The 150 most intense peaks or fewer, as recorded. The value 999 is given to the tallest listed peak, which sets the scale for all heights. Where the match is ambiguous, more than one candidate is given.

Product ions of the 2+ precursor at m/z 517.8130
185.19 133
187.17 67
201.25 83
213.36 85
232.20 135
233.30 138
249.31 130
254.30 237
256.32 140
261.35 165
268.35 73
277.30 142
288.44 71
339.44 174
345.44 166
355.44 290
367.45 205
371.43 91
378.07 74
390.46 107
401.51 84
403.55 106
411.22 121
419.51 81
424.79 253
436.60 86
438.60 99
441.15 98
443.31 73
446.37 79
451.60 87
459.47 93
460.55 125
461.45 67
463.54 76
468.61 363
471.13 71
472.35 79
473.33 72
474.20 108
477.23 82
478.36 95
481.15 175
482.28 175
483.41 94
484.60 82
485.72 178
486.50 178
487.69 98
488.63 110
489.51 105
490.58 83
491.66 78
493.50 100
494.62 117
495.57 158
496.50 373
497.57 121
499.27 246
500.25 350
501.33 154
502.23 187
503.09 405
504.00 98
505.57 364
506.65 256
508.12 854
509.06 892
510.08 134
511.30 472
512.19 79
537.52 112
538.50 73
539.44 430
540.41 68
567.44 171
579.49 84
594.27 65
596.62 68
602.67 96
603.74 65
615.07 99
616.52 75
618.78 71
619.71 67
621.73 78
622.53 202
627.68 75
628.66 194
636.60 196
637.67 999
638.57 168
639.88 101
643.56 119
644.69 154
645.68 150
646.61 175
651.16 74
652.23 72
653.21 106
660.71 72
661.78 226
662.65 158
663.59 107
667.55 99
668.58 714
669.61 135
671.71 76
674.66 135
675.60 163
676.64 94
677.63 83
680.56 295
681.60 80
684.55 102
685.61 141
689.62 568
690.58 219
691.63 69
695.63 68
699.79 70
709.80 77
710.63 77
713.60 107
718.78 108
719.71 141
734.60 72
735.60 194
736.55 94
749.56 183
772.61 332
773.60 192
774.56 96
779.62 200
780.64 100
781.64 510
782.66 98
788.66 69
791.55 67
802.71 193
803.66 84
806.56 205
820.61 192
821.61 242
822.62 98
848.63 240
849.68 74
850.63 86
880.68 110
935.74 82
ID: GPVLEALVAR[+10.0083] 99%
Modified residues: a heavy SILAC label on R10 | Calculated monoisotopic mass: 1033.6159 Da | Explained intensity: 24% | Bonds covered: 8 of 9 | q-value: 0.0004 | Measured neutral mass: 1033.611 Da | Residues whose order the peaks leave open: G1-P2
Fragment annotation:
254.30 b3
256.32 y2
339.44 a4
355.44 y3
367.45 b4
468.61 y4
496.50 b5
497.57 b5 iso1
509.06 precursor-H2O^2
539.44 y5
540.41 y5 iso1
567.44 b6
668.58 y6
669.61 y6 iso1
680.56 b7
681.60 b7 iso1
779.62 b8
780.64 b8 iso1
781.64 y7
782.66 y7 iso1
850.63 b9
880.68 y8

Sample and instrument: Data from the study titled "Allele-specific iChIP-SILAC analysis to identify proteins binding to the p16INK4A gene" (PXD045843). Origin (species): Homo sapiens. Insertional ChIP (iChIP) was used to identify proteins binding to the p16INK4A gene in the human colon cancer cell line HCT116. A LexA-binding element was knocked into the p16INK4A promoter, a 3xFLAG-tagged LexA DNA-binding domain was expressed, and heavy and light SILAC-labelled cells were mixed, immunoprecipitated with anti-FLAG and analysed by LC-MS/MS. For digestion, trypsin was used. Fragment spectra were generated by CID and measured on LTQ Orbitrap Velos. Fragment tolerance: 0.5 m/z.